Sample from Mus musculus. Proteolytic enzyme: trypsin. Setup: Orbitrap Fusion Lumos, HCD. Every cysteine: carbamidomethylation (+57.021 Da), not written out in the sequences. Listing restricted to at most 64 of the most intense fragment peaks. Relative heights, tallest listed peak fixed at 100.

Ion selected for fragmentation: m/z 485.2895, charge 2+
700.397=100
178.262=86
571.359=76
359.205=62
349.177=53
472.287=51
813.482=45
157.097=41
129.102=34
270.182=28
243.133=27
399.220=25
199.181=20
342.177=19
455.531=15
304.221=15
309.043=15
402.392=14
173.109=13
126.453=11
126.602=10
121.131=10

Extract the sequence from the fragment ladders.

Precursor m/z = 485.2895, charge = 2+, neutral mass = 968.564 Da.

y-ion ladder, read starting at the C-terminus, from H2O plus a proton (19.018):
y? 359.205: +340.187 = residues not identified by this step
y? 472.287: +113.082 = L/I
y? 571.359: +99.072 = V
y? 700.397: +129.038 = E
y? 813.482: +113.085 = L/I
Subtracting the last y ion from MH+: 156.09 = possibly R, or G + V

b ions read from the N-terminal end; the starting point is a proton (1.007):
b? 157.097: +156.090 = possibly R, or G + V
b? 270.182: +113.085 = L/I
b? 399.220: +129.038 = E

The steps fix [156.090]LEVL[340.187], where a mass stands for residues that they leave open. Mass does not tell L from I, so L stands for either.

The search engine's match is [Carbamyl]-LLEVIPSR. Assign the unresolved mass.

156.090: [Carbamyl]-L, 156.090 by calculation
340.187: PSR, 340.186 by calculation
Whole peptide: calculated 968.565 Da, measured 968.564.

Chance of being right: 90%
Marked peaks: y3 359.21 | y4 472.29 | y5 571.36 | y6 700.40 | y7 813.48 | b1 157.10 | b2 270.18 | b3 399.22 | y3-17 342.18 | a1 129.10 | internal-LE 243.13